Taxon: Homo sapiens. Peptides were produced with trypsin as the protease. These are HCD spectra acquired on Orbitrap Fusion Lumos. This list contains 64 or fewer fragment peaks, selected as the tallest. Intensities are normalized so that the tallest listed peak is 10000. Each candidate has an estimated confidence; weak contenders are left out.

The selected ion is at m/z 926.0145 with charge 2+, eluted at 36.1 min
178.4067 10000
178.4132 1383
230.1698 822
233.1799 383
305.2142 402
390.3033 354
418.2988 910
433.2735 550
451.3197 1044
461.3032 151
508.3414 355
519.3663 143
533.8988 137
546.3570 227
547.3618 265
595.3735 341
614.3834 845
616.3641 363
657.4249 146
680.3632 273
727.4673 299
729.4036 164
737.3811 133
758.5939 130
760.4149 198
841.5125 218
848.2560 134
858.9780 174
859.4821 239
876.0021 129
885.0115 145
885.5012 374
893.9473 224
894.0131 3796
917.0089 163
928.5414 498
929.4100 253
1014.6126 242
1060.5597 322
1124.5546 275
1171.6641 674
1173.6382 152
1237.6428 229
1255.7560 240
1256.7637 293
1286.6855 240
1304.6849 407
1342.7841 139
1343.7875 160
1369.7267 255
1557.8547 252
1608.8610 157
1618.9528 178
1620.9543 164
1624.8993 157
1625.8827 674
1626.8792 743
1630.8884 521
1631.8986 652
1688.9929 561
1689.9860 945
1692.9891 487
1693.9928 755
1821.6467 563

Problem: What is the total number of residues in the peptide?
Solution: Residue count: 11.

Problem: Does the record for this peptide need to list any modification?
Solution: Yes. On the peptide: a TMTpro tag on the N-terminus, oxidation on M2 and a TMTpro tag on K11.

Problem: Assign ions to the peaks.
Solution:
  451.3197 y1+
  614.3834 y2+
  727.4673 y3+
  841.5125 y4+
  928.5414 y5+
  1171.6641 y8+
  1286.6855 y9+
  418.2988 b1+
  680.3632 b3+
  737.3811 b4+
  1124.5546 b8+
  1237.6428 b9+
  1369.7267 y10-CH4SO+
  616.3641 b3-CH4SO+
  760.4149 b5-CH4SO+
  859.4821 b6-CH4SO+
  1060.5597 b8-CH4SO+
  1173.6382 b9-CH4SO+
  390.3033 a1+
  894.0131 p-CH4SO++
  917.0089 p-H2O++
  305.2142 tag ion

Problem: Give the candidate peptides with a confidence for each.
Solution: (+304.21)-LM(+15.99)DGSVSNIYK(+304.21)
P(correct): 99%
Competing matches: -